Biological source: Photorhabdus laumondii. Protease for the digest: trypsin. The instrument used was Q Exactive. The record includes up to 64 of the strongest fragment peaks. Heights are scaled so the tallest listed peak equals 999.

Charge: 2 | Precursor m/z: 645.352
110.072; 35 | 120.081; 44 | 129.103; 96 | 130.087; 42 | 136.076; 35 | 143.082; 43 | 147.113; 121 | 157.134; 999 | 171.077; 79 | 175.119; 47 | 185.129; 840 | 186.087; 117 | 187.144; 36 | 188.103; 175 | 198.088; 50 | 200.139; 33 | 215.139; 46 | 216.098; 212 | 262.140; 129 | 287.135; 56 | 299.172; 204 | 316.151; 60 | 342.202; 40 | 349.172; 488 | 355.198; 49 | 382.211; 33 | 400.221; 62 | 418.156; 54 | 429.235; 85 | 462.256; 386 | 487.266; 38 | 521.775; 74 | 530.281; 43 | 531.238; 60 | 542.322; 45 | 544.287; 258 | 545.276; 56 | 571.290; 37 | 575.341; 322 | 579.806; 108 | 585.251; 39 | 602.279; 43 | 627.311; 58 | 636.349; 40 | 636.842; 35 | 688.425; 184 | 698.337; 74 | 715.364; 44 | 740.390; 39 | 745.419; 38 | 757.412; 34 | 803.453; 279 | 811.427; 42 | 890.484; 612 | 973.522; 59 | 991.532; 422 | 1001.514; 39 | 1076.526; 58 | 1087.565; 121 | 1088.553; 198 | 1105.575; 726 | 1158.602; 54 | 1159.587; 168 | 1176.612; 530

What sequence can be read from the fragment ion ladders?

The precursor ion (m/z 645.352, charge 2+) has a neutral mass of 1288.689 Da.

Reading from the C-terminal end, the y series starts at water plus a proton (19.018):
y1 147.113: +128.095 = K
y2 262.140: +115.027 = D
y3 349.172: +87.032 = S
y4 462.256: +113.084 = L/I
y5 575.341: +113.085 = L/I
y6 688.425: +113.084 = L/I
y7 803.453: +115.028 = D
y8 890.484: +87.031 = S
y9 991.532: +101.048 = T
y10 1105.575: +114.043 = N
y11 1176.612: +71.037 = A
The last y ion falls 113.08 short of MH+, which corresponds to L/I

b series, N-terminal residue first, counted from a proton (1.007):
b2 185.129: +184.122 = a gap consistent with A + L/I
b3 299.172: +114.043 = N
b4 400.221: +101.049 = T
b6 602.279: +202.058 = a gap consistent with A + M, or D + S
b7 715.364: +113.085 = L/I

The spectrum is assigned to IANTSDILLSDK, calculated mass 1288.687 Da. The steps do not tell L from I, so the letters chosen there are not shown by the ladders.

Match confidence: 99%
Identified fragments: y1 (147.113), y2 (262.140), y3 (349.172), y4 (462.256), y5 (575.341), y6 (688.425), y7 (803.453), y8 (890.484), y9 (991.532), y10 (1105.575), y11 (1176.612), b2 (185.129), b3 (299.172), b4 (400.221), b6 (602.279), b7 (715.364), y1-H2O (129.103), y1-NH3 (130.087), y9-H2O (973.522), y10-H2O (1087.565), y10-NH3 (1088.553), y10-H2O^2 (544.287), y11-H2O (1158.602), y11-NH3 (1159.587), y11-H2O^2 (579.806), b4-H2O (382.211), b6-NH3 (585.251), b7-NH3 (698.337), b8-NH3 (811.427), a2 (157.134), parent-H2O^2 (636.349), parent-NH3^2 (636.842), AN internal (186.087), NT-CO internal (188.103), NT-H2O internal (198.088), NT internal (216.098), ANT internal (287.135), SDI internal (316.151), DIL internal (342.202), NTSD internal (418.156), SDIL internal (429.235)